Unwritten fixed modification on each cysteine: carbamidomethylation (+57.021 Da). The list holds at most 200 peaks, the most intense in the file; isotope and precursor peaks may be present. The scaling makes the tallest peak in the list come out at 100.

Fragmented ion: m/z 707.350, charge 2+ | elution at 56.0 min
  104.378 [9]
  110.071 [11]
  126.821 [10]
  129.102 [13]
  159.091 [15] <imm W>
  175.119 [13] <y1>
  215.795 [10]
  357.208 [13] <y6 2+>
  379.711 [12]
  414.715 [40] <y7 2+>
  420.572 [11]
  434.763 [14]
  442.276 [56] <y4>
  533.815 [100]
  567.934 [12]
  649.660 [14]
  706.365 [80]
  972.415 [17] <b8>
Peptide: ANWVDDRDGPIR - high
Explained intensity: 34%; Backbone bonds with an ion: 4 of 11; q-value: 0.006; Protein's organism: Caenorhabditis elegans; Order not fixed by the main ion series: A1-D5, R7-D8, G9-I11

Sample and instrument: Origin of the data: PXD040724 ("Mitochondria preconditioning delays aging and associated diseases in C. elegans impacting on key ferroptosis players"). Sample from Caenorhabditis elegans. Conditions of this sample: material: whole worms; extract: tryptic digest of worm lysate. Proteins were cut into peptides with trypsin. MS used: Q Exactive.